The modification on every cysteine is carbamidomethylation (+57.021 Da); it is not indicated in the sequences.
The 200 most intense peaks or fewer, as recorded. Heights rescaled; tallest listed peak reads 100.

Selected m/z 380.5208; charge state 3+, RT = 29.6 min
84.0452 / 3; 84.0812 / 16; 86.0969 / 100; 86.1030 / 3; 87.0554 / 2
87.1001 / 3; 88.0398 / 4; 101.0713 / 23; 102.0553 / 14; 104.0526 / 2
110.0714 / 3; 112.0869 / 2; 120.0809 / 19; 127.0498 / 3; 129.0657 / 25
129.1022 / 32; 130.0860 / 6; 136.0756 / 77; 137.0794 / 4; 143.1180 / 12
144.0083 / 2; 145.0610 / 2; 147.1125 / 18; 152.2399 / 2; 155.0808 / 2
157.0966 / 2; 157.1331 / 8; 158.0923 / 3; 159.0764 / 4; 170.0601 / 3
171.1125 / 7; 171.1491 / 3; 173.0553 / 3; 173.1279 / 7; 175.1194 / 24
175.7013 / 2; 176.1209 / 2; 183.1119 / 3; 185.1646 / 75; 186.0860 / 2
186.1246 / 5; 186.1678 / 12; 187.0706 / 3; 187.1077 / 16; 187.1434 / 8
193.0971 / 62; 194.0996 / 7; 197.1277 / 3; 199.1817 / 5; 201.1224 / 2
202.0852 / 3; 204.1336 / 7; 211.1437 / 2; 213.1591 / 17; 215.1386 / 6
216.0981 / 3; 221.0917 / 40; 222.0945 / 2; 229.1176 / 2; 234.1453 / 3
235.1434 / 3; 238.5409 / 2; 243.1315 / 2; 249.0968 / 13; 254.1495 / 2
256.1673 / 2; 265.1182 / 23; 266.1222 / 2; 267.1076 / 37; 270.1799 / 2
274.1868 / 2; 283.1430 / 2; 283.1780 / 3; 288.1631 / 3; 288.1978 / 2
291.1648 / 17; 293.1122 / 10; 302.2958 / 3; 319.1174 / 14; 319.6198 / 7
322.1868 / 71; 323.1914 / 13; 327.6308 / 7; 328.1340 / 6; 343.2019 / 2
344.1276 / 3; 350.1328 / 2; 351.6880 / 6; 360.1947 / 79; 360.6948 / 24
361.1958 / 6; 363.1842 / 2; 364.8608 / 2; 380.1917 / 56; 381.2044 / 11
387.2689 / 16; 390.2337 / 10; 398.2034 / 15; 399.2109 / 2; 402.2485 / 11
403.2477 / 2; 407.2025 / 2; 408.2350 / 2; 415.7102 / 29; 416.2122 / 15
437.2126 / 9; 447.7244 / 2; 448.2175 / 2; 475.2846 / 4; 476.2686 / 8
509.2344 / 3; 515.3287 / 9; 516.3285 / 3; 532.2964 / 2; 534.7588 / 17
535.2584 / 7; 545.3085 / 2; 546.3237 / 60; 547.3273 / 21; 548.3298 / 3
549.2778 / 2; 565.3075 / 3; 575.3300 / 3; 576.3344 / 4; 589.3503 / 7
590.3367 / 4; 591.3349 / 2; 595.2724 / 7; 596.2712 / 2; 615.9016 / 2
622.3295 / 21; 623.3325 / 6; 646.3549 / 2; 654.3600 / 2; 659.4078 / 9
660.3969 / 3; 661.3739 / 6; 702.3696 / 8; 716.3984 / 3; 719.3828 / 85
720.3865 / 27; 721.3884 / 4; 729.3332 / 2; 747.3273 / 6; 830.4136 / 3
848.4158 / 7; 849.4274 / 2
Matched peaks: y1 +R = 175.1194 | y2 +F = 322.1868 | y3 +D = 437.2126 | y4 +K = 565.3075 | y5 +G = 622.3295 | y6 +P = 719.3828 | y6^2 = 360.1947 | y9^2 +GYE = 534.7588 | b2 +AG = 129.0657 | y1-NH3 = 158.0923 | y7-H2O = 830.4136 | y7-H2O^2 = 415.7102 | a2 = 101.0713 | int(PGK) = 283.1780 | int(GYE) = 350.1328 | int(PGKD) = 398.2034 | int(GKDF) = 448.2175 | imm(E-H2O) = 84.0452 | imm(K-NH3) = 84.0812 | imm(D) = 88.0398 | imm(E) = 102.0553 | imm(R-NH3) = 112.0869 | imm(F) = 120.0809 | imm(Y) = 136.0756 | imm(Y) 13C = 137.0794 | y1 13C = 176.1209 | y2 13C = 323.1914 | y6^2 13C = 360.6948 | y6^2 13C2 = 361.1958 | int(PGKD) 13C = 399.2109 | y7-H2O^2 13C = 416.2122 | y9^2 13C = 535.2584 | y5 13C = 623.3325 | y6 13C = 720.3865 | y6 13C2 = 721.3884
Peptide matches:
* AGYEPGKDFR	99%
Chemical formula: C51H74N14O16
Calculated mass: 1138.5407 Da
Share of listed intensity explained: 40%
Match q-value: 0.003
Order taken from the database: Y3-E4

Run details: The sample was digested using trypsin.